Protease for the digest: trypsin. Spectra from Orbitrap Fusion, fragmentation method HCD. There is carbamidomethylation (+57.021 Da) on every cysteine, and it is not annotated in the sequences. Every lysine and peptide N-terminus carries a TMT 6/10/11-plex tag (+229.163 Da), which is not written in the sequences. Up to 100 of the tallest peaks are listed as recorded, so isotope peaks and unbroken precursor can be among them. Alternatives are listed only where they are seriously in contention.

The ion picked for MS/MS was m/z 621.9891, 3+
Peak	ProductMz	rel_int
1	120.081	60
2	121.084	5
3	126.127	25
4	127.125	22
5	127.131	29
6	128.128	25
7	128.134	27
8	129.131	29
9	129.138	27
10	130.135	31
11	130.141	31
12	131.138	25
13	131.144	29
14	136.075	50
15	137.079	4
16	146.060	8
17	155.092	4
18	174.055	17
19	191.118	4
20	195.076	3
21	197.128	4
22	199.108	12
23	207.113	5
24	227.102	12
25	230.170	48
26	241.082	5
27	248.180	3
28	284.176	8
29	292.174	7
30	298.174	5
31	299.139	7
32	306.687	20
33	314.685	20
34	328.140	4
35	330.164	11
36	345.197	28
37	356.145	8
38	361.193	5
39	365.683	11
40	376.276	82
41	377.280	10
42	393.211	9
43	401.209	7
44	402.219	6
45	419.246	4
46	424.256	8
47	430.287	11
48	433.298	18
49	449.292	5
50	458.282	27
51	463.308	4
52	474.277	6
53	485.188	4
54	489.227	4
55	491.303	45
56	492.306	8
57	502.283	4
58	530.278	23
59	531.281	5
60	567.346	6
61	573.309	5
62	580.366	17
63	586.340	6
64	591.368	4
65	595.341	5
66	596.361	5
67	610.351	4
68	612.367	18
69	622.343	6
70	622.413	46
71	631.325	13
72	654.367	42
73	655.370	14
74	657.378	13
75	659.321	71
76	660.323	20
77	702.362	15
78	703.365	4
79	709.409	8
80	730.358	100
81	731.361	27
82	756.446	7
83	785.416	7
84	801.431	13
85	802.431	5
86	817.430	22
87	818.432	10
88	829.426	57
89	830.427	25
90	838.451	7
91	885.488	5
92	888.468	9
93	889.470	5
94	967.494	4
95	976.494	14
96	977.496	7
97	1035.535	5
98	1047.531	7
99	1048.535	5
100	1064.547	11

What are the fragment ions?
| m/z | ion |
|---|---|
| 120.081 | F immonium |
| 121.084 | F immonium isotope |
| 126.127 | tag reporter |
| 127.125 | tag reporter |
| 127.131 | tag reporter |
| 128.128 | tag reporter |
| 128.134 | tag reporter |
| 129.131 | tag reporter |
| 129.138 | tag reporter |
| 130.135 | tag reporter |
| 130.141 | tag reporter |
| 131.138 | tag reporter |
| 131.144 | tag reporter |
| 136.075 | Y immonium |
| 137.079 | Y immonium isotope |
| 230.170 | cleaved tag |
| 345.197 | b1 |
| 376.276 | y1 |
| 377.280 | y1 isotope |
| 402.219 | b2 |
| 474.277 | y2-NH3 |
| 491.303 | y2 |
| 492.306 | y2 isotope |
| 502.283 | a3 |
| 530.278 | b3 |
| 531.281 | b3 isotope |
| 631.325 | a4 |
| 654.367 | y3 |
| 655.370 | y3 isotope |
| 659.321 | b4 |
| 660.323 | b4 isotope |
| 702.362 | a5 |
| 703.365 | a5 isotope |
| 730.358 | b5 |
| 731.361 | b5 isotope |
| 801.431 | a6 |
| 802.431 | a6 isotope |
| 817.430 | y4 |
| 818.432 | y4 isotope |
| 829.426 | b6 |
| 830.427 | b6 isotope |
| 888.468 | y5 |
| 889.470 | y5 isotope |
| 976.494 | b7 |
| 977.496 | b7 isotope |
| 1035.535 | y6 |
| 1047.531 | b8 |
| 1048.535 | b8 isotope |

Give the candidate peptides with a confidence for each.
* DGQEAVFAYYDK (0.99)

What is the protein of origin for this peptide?
Tenascin-R (Tnr, Q05546), residues 1230 to 1241.

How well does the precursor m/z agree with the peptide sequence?
-0.1 ppm, based on a calculated m/z of 621.9892.